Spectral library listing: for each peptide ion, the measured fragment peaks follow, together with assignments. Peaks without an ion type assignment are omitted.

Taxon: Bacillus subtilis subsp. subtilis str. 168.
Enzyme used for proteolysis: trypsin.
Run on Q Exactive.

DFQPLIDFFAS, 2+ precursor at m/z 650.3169
101.07[20] "Q immonium"
106.05[10] "y1"
120.08[100] "F immonium"
159.08[6] "y2-18"
177.09[13] "y2"
183.15[11] "int PL-28"
191.12[5] "int FA-28"
211.14[21] "int PL"
219.11[8] "int FA"
229.12[1] "int ID"
235.11[54] "a2"
245.09[1] "b2-18"
263.10[34] "b2"
267.15[3] "int FF-28"
276.13[4] "int FQ"
295.14[3] "int FF"
306.15[3] "y3-18"
324.23[6] "int PLI"
339.20[2] "int QPL"
342.20[2] "int LID"
376.19[1] "int IDF"
391.16[10] "b3"
410.17[13] "int DFF"
439.26[28] "int PLID"
481.21[3] "int DFFA"
488.21[4] "b4"
586.32[4] "int PLIDF"
601.30[4] "b5"
714.38[3] "b6"
733.39[1] "int PLIDFF"
976.48[3] "b8"
Est. probability: 99%